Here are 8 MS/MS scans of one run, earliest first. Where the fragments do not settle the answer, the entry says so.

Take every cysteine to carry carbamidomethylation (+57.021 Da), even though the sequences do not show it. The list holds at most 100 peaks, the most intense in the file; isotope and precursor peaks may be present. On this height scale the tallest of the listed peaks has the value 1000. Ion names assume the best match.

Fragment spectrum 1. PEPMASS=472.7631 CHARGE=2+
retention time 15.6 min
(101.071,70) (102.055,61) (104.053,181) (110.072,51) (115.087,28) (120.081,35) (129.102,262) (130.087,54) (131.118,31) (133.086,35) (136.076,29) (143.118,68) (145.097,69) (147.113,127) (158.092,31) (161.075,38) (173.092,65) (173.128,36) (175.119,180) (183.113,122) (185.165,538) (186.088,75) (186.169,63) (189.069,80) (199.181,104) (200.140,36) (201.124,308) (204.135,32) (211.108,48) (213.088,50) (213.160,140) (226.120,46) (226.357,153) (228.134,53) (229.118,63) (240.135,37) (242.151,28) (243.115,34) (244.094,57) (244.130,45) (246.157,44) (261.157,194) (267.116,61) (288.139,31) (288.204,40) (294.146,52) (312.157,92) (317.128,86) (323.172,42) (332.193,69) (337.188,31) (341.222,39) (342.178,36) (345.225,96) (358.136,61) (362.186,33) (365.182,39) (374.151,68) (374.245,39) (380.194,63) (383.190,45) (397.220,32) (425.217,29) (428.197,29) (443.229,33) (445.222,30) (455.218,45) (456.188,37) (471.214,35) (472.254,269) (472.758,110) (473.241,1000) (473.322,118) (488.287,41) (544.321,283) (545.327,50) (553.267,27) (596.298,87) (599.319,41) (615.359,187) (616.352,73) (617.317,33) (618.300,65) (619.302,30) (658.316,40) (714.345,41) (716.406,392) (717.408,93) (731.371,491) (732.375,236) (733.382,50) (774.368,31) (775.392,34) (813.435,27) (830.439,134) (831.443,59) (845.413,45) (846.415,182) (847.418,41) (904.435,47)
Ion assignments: 175.12 -> y1 +R | 246.16 -> y2 +A | 345.23 -> y3 +V | 544.32 -> y5 +AQ | 615.36 -> y6 +A | 716.41 -> y7 +T | 229.12 -> b2 +EV | 158.09 -> y1-NH3 | 211.11 -> b2-H2O | 312.16 -> b3-H2O | 383.19 -> b4-H2O | 102.06 -> a1 | 201.12 -> a2 | 226.12 -> TAA-H2O internal | 244.13 -> TAA internal | 101.07 -> immonium Q | 545.33 -> y5 iso1 | 717.41 -> y7 iso1
Shortlist:
1) EVTAAQVAR [probable, 90%]
Bond coverage: 6 of 8

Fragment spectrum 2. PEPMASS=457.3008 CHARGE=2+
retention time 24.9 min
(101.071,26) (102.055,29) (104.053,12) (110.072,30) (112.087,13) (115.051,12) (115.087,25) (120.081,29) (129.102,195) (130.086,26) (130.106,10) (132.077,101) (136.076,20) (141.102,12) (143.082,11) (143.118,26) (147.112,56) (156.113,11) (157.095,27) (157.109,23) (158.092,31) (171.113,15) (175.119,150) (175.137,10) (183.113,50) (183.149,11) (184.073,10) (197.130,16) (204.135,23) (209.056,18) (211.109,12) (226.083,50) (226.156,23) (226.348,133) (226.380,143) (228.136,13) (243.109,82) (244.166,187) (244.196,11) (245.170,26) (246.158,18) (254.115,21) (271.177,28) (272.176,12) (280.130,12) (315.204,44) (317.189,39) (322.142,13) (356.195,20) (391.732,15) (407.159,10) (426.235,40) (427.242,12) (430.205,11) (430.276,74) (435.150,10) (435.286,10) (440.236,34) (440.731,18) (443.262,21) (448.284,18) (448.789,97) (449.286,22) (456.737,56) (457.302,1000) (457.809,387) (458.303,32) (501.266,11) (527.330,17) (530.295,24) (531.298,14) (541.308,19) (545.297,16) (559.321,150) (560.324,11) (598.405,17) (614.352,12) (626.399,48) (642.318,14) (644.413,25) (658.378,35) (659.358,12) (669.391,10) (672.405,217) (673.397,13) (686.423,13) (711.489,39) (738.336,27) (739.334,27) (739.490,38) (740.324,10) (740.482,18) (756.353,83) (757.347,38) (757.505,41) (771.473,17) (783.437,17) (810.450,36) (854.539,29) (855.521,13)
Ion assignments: 175.12 -> y1 +R | 644.41 -> y6 | 757.51 -> y7 +L | 527.33 -> b5 | 626.40 -> b6 +V | 739.49 -> b7 +L | 157.11 -> y1-H2O | 158.09 -> y1-NH3 | 271.18 -> y2-NH3 | 740.48 -> y7-NH3 | 598.41 -> a6 | 711.49 -> a7 | 448.79 -> prec-NH3++ | 457.30 -> prec++ | 112.09 -> immonium R-NH3 | 449.29 -> prec-NH3++ iso1
Shortlist:
1) RLAVSVLR [probable, 85%]
Bond coverage: 5 of 7

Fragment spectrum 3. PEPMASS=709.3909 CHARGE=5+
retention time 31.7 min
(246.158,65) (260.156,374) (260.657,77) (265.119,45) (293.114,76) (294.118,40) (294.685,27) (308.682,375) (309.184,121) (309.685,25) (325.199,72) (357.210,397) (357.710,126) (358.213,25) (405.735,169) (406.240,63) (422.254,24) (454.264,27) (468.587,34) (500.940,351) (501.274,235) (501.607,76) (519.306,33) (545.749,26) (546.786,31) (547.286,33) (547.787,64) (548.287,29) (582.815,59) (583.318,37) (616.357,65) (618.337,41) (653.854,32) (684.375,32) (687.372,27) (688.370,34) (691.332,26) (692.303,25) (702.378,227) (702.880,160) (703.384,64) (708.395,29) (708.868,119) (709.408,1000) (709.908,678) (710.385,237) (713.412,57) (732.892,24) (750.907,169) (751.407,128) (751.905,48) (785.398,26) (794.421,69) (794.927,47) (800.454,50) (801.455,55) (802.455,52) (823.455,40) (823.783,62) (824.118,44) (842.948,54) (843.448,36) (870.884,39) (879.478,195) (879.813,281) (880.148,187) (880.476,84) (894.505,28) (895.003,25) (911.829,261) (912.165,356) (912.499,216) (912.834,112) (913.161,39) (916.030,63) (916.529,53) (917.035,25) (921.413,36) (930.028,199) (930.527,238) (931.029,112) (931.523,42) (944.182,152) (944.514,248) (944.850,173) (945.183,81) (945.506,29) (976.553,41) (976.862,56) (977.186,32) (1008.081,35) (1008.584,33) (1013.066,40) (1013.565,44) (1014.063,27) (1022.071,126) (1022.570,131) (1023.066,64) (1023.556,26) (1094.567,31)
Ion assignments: none
Shortlist: unknown

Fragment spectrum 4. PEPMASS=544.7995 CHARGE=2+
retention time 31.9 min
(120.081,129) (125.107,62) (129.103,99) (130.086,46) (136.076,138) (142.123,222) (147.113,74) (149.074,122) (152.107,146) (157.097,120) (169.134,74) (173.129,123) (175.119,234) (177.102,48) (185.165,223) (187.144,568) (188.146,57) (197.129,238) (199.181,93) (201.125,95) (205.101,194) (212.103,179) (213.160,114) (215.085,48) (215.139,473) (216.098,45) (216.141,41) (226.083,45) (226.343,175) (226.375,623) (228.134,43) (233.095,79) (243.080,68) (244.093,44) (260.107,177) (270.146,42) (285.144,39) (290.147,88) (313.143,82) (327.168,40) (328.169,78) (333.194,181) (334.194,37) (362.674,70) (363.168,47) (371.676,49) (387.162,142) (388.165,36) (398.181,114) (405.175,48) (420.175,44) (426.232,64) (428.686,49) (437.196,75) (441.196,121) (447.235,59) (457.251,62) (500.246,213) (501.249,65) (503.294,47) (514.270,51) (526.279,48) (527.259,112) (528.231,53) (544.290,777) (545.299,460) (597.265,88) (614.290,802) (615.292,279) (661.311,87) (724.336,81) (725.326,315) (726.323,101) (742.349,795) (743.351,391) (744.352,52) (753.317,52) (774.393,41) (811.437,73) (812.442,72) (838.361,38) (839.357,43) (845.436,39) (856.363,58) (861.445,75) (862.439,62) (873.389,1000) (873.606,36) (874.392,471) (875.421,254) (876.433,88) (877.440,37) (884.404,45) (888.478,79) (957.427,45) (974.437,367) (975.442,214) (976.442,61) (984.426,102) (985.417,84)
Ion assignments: none
Shortlist: unknown

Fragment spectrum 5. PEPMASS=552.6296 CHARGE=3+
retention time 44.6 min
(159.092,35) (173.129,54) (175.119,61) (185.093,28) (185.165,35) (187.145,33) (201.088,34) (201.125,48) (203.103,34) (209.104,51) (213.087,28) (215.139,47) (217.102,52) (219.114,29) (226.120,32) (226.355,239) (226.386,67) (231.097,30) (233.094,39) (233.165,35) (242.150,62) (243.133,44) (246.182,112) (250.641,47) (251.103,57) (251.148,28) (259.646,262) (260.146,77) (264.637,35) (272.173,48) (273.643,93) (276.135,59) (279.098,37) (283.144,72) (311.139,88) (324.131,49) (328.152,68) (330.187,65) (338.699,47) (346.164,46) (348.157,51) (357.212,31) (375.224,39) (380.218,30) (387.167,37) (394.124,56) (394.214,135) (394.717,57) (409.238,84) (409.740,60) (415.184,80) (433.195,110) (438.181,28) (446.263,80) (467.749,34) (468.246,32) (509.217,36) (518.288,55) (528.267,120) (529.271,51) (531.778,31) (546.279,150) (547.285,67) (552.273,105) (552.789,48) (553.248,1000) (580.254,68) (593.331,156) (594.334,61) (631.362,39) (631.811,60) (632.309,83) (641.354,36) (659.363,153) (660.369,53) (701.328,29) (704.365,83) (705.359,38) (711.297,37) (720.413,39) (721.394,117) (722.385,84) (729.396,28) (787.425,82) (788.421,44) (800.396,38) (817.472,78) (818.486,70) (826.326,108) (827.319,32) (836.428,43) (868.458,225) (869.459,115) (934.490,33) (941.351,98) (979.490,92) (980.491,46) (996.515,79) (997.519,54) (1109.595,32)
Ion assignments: none
Shortlist: no peptide assigned
A peptide near this m/z would explain some peaks: HAHSILQFQFAEVK (3+), giving 209.10 -> b2 | 246.18 -> y2 | 346.16 -> b3 | 375.22 -> y3 | 433.20 -> b4 | 446.26 -> y4 | 546.28 -> b5 | 593.33 -> y5 | 659.36 -> b6 | 787.43 -> b7 | 868.46 -> y7 | 934.49 -> b8 | 996.52 -> y8 | 1109.60 -> y9

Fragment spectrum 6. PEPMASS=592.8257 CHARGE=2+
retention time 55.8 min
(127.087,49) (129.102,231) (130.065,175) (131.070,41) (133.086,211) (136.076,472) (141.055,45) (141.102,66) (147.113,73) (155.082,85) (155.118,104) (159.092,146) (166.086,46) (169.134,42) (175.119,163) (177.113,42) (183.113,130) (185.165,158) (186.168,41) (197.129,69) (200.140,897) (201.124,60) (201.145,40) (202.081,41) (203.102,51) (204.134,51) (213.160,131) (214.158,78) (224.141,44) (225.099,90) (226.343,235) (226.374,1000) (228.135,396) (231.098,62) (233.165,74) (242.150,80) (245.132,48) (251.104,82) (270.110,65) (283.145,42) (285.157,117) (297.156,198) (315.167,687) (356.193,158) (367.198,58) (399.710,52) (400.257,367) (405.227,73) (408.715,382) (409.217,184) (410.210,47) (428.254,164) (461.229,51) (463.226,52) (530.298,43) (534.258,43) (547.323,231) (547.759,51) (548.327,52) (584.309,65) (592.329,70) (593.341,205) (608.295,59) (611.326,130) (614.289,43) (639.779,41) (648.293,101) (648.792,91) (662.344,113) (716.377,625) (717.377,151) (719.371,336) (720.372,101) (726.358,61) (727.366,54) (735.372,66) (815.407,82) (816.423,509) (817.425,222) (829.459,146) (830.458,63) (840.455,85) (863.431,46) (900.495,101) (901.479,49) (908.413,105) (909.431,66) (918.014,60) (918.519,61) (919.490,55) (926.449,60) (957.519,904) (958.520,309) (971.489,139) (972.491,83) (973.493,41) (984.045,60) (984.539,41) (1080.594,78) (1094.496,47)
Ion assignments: 175.12 -> y1 +R | 405.23 -> y3 +MV | 716.38 -> y6 +PVD | 829.46 -> y7 +L | 900.50 -> y8 +A | 957.52 -> y9 +G | 228.14 -> b2 +NI | 285.16 -> b3 +G | 356.19 -> b4 +A | 200.14 -> a2 | 584.31 -> prec-NH3++ | 242.15 -> IGA internal | 201.15 -> a2 iso1 | 717.38 -> y6 iso1 | 830.46 -> y7 iso1 | 958.52 -> y9 iso1
Shortlist:
1) NIGALPVDMVR [probable, 85%]
Bond coverage: 6 of 10

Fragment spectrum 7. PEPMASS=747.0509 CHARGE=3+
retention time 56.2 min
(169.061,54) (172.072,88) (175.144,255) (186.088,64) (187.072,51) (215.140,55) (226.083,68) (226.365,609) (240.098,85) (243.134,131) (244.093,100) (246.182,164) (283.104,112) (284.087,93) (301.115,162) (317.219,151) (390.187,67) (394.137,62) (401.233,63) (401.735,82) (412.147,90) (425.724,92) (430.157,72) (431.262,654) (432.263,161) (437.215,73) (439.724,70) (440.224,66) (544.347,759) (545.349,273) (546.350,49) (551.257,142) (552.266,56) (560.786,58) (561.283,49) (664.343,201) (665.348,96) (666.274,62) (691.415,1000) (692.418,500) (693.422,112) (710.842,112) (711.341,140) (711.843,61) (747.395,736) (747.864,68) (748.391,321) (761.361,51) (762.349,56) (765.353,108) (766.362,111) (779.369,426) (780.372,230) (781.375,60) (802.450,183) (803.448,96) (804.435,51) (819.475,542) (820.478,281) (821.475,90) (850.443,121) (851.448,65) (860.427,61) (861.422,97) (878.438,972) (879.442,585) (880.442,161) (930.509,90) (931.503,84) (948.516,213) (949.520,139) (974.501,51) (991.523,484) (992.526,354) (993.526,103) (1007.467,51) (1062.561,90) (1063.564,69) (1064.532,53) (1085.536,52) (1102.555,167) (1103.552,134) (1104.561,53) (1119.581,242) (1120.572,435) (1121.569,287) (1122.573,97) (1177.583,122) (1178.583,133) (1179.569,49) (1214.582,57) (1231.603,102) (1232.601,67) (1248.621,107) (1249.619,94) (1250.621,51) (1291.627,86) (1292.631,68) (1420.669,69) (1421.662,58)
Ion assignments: none
Shortlist: unidentified

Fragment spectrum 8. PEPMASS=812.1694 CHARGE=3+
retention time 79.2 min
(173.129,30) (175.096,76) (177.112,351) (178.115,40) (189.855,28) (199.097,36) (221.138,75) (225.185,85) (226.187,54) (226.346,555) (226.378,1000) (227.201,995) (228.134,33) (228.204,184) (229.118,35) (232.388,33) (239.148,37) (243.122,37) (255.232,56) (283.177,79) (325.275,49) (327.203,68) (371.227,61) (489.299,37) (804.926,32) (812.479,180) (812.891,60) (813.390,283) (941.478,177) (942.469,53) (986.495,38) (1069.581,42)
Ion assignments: none
Shortlist: none found

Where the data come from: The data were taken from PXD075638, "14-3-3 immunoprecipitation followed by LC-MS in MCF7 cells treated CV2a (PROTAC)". organism=Homo sapiens. The sample: strain: MCF7; material: cells; extract: pan-14-3-3 immunoprecipitation. Enzyme: trypsin. Instrument used: Orbitrap Exploris 480. Fragmentation used: HCD.